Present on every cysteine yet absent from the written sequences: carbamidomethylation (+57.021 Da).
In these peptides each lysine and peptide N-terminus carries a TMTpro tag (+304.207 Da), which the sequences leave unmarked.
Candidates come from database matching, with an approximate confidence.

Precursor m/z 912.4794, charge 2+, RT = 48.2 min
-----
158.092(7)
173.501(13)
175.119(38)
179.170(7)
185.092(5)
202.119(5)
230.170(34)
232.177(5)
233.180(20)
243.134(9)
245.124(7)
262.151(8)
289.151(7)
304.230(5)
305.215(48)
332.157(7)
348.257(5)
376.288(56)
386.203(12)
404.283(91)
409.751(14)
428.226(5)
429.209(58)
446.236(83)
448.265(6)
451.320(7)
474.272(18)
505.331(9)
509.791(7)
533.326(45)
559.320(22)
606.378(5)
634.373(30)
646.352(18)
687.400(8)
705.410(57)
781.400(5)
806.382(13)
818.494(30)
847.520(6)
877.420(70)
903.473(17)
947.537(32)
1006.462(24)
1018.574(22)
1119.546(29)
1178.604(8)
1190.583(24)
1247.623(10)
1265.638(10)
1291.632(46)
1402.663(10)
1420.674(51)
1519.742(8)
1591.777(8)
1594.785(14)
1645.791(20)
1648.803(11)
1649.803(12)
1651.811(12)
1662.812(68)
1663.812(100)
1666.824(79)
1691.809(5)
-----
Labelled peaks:
mz,ion
175.12,y1 +R
262.15,y2 +S
446.24,y4 +PS
559.32,y5 +L
646.35,y6 +S
806.38,y7 +C
877.42,y8 +A
1006.46,y9 +E
1119.55,y10 +L
1190.58,y11 +A
1291.63,y12 +T
1420.67,y13 +E
404.28,b1 +V
533.33,b2 +E
634.37,b3 +T
705.41,b4 +A
818.49,b5 +L
947.54,b6 +E
1018.57,b7 +A
1178.60,b8 +C
1265.64,b9 +S
158.09,y1-NH3
245.12,y2-NH3
332.16,y3-NH3
428.23,y4-H2O
429.21,y4-NH3
1402.66,y13-H2O
687.40,b4-H2O
1247.62,b9-H2O
376.29,a1
505.33,a2
606.38,a3
903.47,prec-H2O(2+)
185.09,int(PS)
243.13,int(LE)
305.22,tag ion
Candidate peptides: {"VETALEACSLPSSR": 0.99}
Modified residues: only the fixed ones | Molecular formula: C70[13C]7H131N19[15N]2O27S | Error: +1.3 ppm | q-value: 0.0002 | From protein: 1-phosphatidylinositol 4,5-bisphosphate phosphodiesterase beta-1 (Plcb1, P10687) | Protein positions: 185-198 | Protein's organism: Rattus norvegicus | Order not fixed by the main ion series: P11-S12

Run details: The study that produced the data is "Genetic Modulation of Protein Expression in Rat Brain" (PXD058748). The sample comes from Rattus norvegicus. Experimental condition: material: whole brain. Proteolytic enzyme: trypsin. The instrument was Orbitrap Fusion, and the fragmentation method was HCD.